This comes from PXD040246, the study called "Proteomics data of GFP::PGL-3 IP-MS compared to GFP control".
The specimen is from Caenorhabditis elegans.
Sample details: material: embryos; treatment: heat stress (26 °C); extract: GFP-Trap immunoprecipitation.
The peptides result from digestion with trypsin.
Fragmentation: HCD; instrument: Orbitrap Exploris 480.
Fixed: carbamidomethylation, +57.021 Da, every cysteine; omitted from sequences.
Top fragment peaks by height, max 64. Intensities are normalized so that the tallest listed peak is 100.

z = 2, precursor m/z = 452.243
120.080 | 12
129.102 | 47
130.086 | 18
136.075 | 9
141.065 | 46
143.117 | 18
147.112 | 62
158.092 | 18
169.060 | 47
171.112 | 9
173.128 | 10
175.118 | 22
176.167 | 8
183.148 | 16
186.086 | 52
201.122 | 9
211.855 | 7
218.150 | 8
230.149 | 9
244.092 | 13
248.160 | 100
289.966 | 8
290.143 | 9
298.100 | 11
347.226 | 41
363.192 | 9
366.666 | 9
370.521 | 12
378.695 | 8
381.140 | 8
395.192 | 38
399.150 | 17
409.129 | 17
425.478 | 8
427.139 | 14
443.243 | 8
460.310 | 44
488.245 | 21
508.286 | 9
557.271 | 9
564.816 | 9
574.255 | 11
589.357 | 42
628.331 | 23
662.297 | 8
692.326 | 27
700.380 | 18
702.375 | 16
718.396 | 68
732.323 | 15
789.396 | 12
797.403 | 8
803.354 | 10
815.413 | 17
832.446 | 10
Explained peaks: y1 +K at 147.112; y2 +T at 248.160; y3 +V at 347.226; y4 +L at 460.310; y5 +E at 589.357; y6 +E at 718.396; y7 +N at 832.446; b2 +AN at 186.086; y1-H2O at 129.102; y1-NH3 at 130.086; y2-H2O at 230.149; y6-H2O at 700.380; y7-NH3 at 815.413; b2-NH3 at 169.060; b3-NH3 at 298.100; b4-NH3 at 427.139; a2 at 158.092; int. VT-CO at 173.128; int. VT at 201.122; int. NE at 244.092
Match: ANEELVTK (confident)
Modifications: none
Matched intensity: 57%
Bond coverage: 7 of 7
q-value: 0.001
Protein's organism: Caenorhabditis elegans
Neutral mass: 902.471 Da
Residues the ladder does not order: none